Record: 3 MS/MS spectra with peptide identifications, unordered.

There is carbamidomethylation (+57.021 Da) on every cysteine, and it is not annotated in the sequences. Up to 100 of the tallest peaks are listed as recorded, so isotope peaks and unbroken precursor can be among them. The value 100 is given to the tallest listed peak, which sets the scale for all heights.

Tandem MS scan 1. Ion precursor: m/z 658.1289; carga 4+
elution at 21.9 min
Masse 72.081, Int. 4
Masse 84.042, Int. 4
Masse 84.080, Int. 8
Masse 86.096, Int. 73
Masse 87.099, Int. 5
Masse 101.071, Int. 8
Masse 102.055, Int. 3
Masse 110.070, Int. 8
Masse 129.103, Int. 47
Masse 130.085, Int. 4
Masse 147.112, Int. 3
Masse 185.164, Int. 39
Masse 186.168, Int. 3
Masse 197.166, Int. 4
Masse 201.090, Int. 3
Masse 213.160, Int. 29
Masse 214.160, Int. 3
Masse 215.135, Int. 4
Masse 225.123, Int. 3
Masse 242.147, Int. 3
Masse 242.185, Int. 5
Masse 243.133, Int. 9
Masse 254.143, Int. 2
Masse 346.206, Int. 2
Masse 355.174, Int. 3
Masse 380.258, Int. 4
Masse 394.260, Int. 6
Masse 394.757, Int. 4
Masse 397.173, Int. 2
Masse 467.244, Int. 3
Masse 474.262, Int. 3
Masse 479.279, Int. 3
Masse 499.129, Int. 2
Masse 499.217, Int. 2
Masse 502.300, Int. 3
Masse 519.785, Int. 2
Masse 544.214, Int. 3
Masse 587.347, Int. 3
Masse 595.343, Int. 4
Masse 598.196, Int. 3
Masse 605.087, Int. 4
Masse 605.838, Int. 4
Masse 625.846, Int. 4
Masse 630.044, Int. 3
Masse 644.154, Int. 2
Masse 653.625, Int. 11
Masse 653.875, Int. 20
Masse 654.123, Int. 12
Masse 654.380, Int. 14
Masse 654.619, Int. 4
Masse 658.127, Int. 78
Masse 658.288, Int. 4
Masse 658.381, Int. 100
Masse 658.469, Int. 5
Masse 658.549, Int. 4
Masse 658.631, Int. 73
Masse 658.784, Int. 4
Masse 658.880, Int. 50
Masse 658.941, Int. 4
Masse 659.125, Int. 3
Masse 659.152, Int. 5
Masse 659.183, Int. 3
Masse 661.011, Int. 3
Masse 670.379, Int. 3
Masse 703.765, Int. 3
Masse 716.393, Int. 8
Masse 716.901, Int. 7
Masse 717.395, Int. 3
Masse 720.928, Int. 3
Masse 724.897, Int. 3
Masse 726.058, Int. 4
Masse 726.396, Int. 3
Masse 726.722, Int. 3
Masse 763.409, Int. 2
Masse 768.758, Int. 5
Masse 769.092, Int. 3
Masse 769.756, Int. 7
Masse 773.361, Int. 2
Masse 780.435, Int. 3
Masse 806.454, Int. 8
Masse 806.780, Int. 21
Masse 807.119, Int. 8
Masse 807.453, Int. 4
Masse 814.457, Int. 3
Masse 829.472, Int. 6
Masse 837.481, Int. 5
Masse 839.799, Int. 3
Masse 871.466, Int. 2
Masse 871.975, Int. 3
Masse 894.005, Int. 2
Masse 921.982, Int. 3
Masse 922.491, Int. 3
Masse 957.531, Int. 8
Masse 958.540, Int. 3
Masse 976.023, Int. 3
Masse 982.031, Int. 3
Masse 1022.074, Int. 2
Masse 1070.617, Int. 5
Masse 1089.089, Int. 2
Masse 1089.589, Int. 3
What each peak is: 147.112 [y1 +K] | 346.206 [y4 +AGA] | 474.262 [y5 +Q] | 587.347 [y6 +I] | 716.393 [y7 +E] | 829.472 [y8 +L] | 957.531 [y9 +Q] | 479.279 [y9(2+)] | 1070.617 [y10 +I] | 720.928 [y13(2+) +IEK] | 871.466 [y16(2+) +DAD] | 921.982 [y17(2+) +T] | 726.058 [y20(3+) +PVH] | 768.758 [y21(3+) +K] | 806.454 [y22(3+) +L] | 605.087 [y22(4+)] | 213.160 [b2 +IV] | 394.260 [b7(2+)] | 502.300 [b9(2+) +TD] | 595.343 [b11(2+) +AD] | 780.435 [b14(2+) +IEK] | 1022.074 [b18(2+)] | 129.103 [y1-H2O] | 130.085 [y1-NH3] | 185.164 [a2] | 653.625 [precursor-H2O(4+)] | 653.875 [precursor-NH3(4+)] | 658.127 [precursor(4+)] | 225.123 [internal IE-H2O] | 242.147 [internal IQ] | 242.185 [internal LK] | 243.133 [internal IE] | 72.081 [imm V] | 84.080 [imm K-NH3] | 86.096 [imm L/I] | 101.071 [imm Q] | 102.055 [imm E] | 110.070 [imm H] | 87.099 [imm L/I 13C] | 186.168 [a2 13C] | 654.123 [precursor-NH3(4+) 13C] | 658.381 [precursor(4+) 13C] | 658.631 [precursor(4+) 13C2] | 658.880 [precursor(4+) 13C3] | 717.395 [y7 13C] | 726.396 [y20(3+) 13C] | 769.092 [y21(3+) 13C] | 871.975 [y16(2+) 13C] | 922.491 [y17(2+) 13C] | 958.540 [y9 13C]
Likeliest peptide: IVLKPVHTDADIEKIQLEIQAGAK
Estimated probability: 99%

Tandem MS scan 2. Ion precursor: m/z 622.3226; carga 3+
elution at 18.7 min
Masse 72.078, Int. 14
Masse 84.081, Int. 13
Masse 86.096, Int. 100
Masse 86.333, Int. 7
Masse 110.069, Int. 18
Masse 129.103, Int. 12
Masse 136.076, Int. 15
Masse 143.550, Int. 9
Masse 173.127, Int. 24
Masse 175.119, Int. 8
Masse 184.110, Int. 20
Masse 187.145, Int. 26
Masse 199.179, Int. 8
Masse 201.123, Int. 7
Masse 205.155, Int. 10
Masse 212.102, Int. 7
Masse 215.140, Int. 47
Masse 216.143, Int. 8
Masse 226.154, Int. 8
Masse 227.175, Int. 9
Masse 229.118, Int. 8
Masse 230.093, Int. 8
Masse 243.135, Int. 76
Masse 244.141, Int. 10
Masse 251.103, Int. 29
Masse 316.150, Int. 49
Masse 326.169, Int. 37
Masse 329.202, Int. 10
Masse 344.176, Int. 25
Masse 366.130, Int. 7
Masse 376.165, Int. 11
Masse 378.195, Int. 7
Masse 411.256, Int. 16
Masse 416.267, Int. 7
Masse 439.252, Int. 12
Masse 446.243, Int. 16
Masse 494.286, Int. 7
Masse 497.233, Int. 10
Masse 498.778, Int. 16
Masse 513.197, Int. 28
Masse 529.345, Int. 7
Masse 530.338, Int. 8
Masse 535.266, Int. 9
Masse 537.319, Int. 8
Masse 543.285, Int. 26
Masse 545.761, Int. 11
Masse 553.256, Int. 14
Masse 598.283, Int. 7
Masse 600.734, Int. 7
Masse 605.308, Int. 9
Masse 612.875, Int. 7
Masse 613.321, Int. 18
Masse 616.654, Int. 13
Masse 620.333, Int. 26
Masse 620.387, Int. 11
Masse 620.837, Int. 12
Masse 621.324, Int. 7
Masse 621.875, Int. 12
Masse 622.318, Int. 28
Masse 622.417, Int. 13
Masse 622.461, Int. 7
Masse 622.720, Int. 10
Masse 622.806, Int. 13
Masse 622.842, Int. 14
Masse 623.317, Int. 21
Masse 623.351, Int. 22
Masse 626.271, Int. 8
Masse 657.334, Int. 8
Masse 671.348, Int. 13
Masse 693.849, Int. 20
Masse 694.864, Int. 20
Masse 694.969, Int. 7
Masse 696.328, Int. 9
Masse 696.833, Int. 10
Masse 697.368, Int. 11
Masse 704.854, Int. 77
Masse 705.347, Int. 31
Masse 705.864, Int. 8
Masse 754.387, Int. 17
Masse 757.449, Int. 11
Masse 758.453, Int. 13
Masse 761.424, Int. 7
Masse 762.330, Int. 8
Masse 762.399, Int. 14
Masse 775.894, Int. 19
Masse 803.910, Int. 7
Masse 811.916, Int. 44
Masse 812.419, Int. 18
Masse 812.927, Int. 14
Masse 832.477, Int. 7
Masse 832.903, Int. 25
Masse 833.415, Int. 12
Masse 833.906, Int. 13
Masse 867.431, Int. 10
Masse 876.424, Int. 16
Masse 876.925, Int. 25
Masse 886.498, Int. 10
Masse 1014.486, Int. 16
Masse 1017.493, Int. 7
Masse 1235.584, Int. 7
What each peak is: 175.119 [y1 +R] | 416.267 [y4 +AAV] | 529.345 [y5 +L] | 757.449 [y7 +VE] | 886.498 [y8 +E] | 704.854 [y12(2+)] | 811.916 [y14(2+) +TL] | 876.424 [y15(2+) +E] | 243.135 [b2 +IE] | 344.176 [b3 +T] | 498.778 [y9-H2O(2+)] | 867.431 [y15-H2O(2+)] | 326.169 [b3-H2O] | 439.252 [b4-H2O] | 696.328 [b6-H2O] | 545.761 [b9-H2O(2+)] | 215.140 [a2] | 616.654 [precursor-NH3(3+)] | 72.078 [imm V] | 86.096 [imm L/I] | 110.069 [imm H] | 216.143 [a2 13C] | 812.419 [y14(2+) 13C] | 812.927 [y14(2+) 13C2] | 876.925 [y15(2+) 13C]
Likeliest peptide: IETLPCHQEVELAAVR
Estimated probability: 99%

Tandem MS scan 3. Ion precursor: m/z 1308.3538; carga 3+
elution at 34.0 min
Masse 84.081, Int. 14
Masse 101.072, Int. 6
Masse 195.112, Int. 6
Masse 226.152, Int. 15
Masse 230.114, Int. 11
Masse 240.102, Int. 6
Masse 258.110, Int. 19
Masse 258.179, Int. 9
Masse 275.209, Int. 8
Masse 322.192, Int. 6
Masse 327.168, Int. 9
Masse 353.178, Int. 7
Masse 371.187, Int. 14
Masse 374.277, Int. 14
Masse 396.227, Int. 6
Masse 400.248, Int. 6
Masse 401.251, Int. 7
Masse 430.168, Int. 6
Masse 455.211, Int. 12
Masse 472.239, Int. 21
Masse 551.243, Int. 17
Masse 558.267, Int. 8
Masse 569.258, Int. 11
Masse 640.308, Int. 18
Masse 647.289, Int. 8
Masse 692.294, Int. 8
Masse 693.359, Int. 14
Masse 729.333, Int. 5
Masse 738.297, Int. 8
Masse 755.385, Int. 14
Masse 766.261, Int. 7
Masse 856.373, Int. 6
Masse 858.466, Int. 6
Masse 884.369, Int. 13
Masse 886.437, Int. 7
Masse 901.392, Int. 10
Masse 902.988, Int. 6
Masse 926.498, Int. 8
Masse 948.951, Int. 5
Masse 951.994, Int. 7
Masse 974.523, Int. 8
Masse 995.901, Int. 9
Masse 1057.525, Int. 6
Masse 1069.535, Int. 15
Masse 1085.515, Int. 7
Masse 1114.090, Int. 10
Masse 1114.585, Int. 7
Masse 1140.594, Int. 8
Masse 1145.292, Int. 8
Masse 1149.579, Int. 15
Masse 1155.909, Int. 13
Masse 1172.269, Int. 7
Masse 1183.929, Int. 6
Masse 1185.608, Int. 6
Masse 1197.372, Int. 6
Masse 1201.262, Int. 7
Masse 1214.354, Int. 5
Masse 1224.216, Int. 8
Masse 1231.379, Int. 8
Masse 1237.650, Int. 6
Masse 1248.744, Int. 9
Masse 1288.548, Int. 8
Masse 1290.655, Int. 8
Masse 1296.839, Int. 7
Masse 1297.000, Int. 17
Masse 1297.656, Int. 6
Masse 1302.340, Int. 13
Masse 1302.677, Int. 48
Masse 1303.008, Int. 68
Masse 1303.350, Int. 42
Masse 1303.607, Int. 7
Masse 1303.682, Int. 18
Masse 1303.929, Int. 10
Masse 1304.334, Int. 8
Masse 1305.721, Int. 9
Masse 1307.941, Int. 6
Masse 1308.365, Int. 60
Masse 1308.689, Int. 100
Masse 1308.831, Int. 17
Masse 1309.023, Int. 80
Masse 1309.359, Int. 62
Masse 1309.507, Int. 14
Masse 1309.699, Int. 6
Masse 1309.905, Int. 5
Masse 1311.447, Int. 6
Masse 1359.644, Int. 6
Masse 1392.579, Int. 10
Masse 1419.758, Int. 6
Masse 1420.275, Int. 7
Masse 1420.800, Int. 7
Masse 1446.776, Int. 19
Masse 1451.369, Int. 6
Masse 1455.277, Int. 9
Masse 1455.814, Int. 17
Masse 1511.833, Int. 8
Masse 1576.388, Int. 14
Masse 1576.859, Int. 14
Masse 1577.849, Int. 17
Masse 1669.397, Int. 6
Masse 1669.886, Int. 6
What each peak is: 275.209 [y2 +KK] | 374.277 [y3 +V] | 858.466 [y15(2+)] | 1057.525 [y19(2+)] | 1114.090 [y20(2+) +L] | 1419.758 [y26(2+)] | 1455.277 [y27(2+) +A] | 1511.833 [y28(2+) +I] | 1669.397 [y30(2+) +WE] | 258.110 [b2 +QE] | 371.187 [b3 +L] | 472.239 [b4 +T] | 901.392 [b7 +NWE] | 1085.515 [b9 +IA] | 258.179 [y2-NH3] | 1140.594 [y21-H2O(2+)] | 1446.776 [y27-NH3(2+)] | 240.102 [b2-H2O] | 353.178 [b3-H2O] | 455.211 [b4-NH3] | 569.258 [b5-NH3] | 884.369 [b7-NH3] | 101.072 [a1] | 230.114 [a2] | 1302.340 [precursor-H2O(3+)] | 1302.677 [precursor-NH3(3+)] | 327.168 [internal PTQ] | 84.081 [imm K-NH3] | 1114.585 [y20(2+) 13C] | 1303.008 [precursor-NH3(3+) 13C] | 1303.350 [precursor-NH3(3+) 13C2] | 1303.682 [precursor-NH3(3+) 13C3] | 1669.886 [y30(2+) 13C]
Likeliest peptide: QELTNWEIAQTVLVALHSSSPTQEVMEEATLIVKK
Estimated probability: 90%

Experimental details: Cleaved with trypsin. Fragmentation: CID.